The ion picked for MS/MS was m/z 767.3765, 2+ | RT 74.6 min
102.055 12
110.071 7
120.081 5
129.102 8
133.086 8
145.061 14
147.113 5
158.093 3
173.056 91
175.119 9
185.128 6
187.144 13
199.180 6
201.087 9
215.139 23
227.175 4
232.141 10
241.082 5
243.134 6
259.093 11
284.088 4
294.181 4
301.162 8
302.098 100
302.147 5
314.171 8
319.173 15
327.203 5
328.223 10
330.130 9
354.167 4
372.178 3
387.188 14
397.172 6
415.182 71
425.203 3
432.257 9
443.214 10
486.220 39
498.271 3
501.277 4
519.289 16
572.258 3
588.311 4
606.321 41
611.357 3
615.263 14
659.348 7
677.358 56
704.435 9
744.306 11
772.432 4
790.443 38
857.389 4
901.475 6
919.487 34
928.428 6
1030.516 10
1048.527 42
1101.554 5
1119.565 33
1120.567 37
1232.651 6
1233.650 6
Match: [+43.0058]-EELAEELASSLSGR
Estimated confidence: very strong
Competing matches: none
Molecular formula: C62H104N18O27
Calculated mass: 1532.7318 Da
Error: +4.3 ppm
Backbone bonds with an ion: 13 of 13
From protein: Myosin-11 (MYH11, P35749)
Position in protein: 1711-1724
Taxon: Homo sapiens
Neutral mass: 1532.738 Da
Peak annotations: 175.119: y1 +R, 232.141: y2 +G, 319.173: y3 +S, 432.257: y4 +L, 519.289: y5 +S, 606.321: y6 +S, 677.358: y7 +A, 790.443: y8 +L, 919.487: y9 +E, 1048.527: y10 +E, 1119.565: y11 +A, 1232.651: y12 +L, 173.056: b1 +[+43.0058]-E, 302.098: b2 +E, 415.182: b3 +L, 486.220: b4 +A, 615.263: b5 +E, 744.306: b6 +E, 857.389: b7 +L, 928.428: b8 +A, 158.093: y1-NH3, 301.162: y3-H2O, 302.147: y3-NH3, 501.277: y5-H2O, 588.311: y6-H2O, 659.348: y7-H2O, 772.432: y8-H2O, 901.475: y9-H2O, 1030.516: y10-H2O, 1101.554: y11-H2O, 284.088: b2-H2O, 397.172: b3-H2O, 145.061: a1, 387.188: a3, 185.128: LA internal, 201.087: AE internal, 215.139: EL-CO internal, 241.082: EE-H2O internal, 243.134: EL internal, 259.093: EE internal, 314.171: ELA internal, 330.130: AEE internal, 354.167: EEL-H2O internal, 372.178: EEL internal, 443.214: ELAE internal, 102.055: imm(E), 1120.567: y11 isotope, 1233.650: y12 isotope

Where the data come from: Material from Homo sapiens was analysed. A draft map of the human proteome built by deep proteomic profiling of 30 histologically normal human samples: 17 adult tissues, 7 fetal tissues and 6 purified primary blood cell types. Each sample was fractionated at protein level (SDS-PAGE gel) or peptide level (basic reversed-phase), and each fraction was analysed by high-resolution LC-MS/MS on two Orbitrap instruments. The sample: clinical group: histologically normal; time: adult; material: esophagus; extract: basic reversed-phase peptide fractionation; method: basic reversed-phase fractionation, LTQ Orbitrap Velos; fraction: 02. The enzyme used for digestion was trypsin. Fragmentation | HCD.